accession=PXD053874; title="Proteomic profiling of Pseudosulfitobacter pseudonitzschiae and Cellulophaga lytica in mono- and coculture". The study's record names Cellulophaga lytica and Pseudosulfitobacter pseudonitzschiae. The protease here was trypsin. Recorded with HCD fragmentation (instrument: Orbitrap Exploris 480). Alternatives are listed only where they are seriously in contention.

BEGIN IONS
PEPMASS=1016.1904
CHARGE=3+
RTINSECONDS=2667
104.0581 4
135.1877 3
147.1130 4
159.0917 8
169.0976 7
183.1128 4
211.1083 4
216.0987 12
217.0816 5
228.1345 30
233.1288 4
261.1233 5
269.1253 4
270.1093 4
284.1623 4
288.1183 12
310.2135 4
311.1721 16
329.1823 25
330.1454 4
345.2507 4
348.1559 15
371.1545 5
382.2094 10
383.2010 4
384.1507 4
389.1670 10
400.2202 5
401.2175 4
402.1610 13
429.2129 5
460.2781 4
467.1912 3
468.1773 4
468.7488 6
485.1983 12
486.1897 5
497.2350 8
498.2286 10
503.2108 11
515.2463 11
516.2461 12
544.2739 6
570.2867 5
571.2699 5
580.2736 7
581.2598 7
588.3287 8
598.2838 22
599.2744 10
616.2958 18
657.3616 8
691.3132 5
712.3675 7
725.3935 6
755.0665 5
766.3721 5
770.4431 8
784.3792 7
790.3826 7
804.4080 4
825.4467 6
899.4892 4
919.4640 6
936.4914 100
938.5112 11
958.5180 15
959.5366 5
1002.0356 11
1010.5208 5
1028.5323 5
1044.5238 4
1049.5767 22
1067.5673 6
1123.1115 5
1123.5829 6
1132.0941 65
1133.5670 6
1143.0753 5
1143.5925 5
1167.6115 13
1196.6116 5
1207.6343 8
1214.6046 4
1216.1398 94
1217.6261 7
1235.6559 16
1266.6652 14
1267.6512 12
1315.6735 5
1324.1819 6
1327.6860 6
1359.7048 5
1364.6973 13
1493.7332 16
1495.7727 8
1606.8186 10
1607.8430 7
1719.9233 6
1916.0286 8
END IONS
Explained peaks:
y8: 936.4914
y21^2: 1216.1398
y19^2: 1132.0941
b2: 228.1345
b3: 329.1823
b6-H2O: 598.2838
y9: 1049.5767
b6: 616.2958
b3-H2O: 311.1721
y12: 1493.7332
y10: 1235.6559
y16^2: 958.5180
int PYS: 348.1559
y22^2: 1266.6652
int NTAD: 402.1610
y11: 1364.6973
y20^2: 1167.6115
int PAPYS: 516.2461
int TAD: 288.1183
int NT: 216.0987
y17^2: 1002.0356
b5: 515.2463
y13: 1606.8186
b4-H2O: 382.2094
int TADT: 389.1670
y16: 1916.0286
immonium W: 159.0917
int PYSPVL: 657.3616
y21-NH3^2: 1207.6343
b5-H2O: 497.2350
int PA: 169.0976
b8: 784.3792
int PYSPV: 544.2739
y23^2: 1324.1819
y6: 725.3935
y8^2: 468.7488
y19-NH3^2: 1123.5829
y8-NH3: 919.4640
y14: 1719.9233
int EWL: 429.2129
y23-NH3^2: 1315.6735
int DT: 217.0816
int PNHQDV: 691.3132
int PY: 261.1233
b8-H2O: 766.3721
y24^2: 1359.7048
b4: 400.2202
precursor-NH3^3: 1010.5208
int PYS-H2O: 330.1454
y3: 345.2507
y4: 460.2781
int TAD-H2O: 270.1093
y1: 147.1130
b2-NH3: 211.1083
int PY-CO: 233.1288
int SPV: 284.1623
int PVL: 310.2135
Likeliest peptide: INTADTPAPYSPVLLEEWLPNHQDVVK
Conf.: 99%
Modifications: none | Calculated monoisotopic mass: 3045.5448 Da | Explained intensity: 75% | Cleavages seen: 20 of 26 | From protein: Pyruvate dehydrogenase (Acetyl-transferring) (Celly_1956, F0RD77) | Organism: Cellulophaga lytica | Precursor neutral mass: 3045.549 Da